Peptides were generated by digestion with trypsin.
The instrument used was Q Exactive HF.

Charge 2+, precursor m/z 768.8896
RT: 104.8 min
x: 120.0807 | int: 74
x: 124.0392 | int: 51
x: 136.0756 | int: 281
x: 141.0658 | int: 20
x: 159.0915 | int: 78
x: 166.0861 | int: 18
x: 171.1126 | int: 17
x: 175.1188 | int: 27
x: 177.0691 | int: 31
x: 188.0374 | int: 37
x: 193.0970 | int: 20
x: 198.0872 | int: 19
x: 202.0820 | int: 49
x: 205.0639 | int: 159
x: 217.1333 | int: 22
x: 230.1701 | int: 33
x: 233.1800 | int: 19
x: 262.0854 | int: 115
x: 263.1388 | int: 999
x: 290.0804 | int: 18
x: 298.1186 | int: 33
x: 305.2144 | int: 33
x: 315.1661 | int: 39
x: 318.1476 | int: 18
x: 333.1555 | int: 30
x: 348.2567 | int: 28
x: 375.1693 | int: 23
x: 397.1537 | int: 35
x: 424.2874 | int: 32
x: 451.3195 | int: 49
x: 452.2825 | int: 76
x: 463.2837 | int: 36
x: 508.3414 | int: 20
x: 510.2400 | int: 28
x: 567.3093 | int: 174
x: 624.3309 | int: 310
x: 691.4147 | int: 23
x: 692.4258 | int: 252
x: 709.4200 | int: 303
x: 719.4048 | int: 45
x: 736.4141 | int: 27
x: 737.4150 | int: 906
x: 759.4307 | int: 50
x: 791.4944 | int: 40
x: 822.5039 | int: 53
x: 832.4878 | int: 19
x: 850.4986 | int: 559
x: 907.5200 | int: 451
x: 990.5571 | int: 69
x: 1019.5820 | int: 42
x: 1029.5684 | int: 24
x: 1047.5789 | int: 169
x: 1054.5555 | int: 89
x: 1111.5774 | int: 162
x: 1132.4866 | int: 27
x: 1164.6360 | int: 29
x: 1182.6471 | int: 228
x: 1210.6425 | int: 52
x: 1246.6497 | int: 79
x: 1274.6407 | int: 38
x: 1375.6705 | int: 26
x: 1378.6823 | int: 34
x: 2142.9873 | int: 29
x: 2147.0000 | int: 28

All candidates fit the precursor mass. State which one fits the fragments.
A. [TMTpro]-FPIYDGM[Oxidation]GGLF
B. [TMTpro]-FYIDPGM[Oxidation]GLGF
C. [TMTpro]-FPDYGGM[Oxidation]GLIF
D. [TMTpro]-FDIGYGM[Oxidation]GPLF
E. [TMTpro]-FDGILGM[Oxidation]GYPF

Best fit: E
Compare the matched b and y ions: 2 for A, 2 for B, 2 for C, 4 for D and 11 for E.

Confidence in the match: 0.99
Peak labels:
| m/z | ion |
|---|---|
| 166.0861 | y1 |
| 263.1388 | y2 |
| 452.2825 | b1 |
| 567.3093 | b2 |
| 624.3309 | b3 |
| 737.4150 | b4 |
| 850.4986 | b5 |
| 907.5200 | b6 |
| 1054.5555 | b7 |
| 1111.5774 | b8 |
| 1274.6407 | b9 |
| 719.4048 | b4-H2O |
| 832.4878 | b5-H2O |
| 990.5571 | b7-CH4SO |
| 1047.5789 | b8-CH4SO |
| 1210.6425 | b9-CH4SO |
| 424.2874 | a1 |
| 709.4200 | a4 |
| 822.5039 | a5 |
| 1246.6497 | a9 |
| 171.1126 | internal GI |
| 177.0691 | internal GM[Oxidation]-CO |
| 205.0639 | internal GM[Oxidation] |
| 262.0854 | internal GM[Oxidation]G |
| 318.1476 | internal LGM[Oxidation] |
| 375.1693 | internal LGM[Oxidation]G |
| 120.0807 | immonium F |
| 136.0756 | immonium Y |
| 305.2144 | tag ion |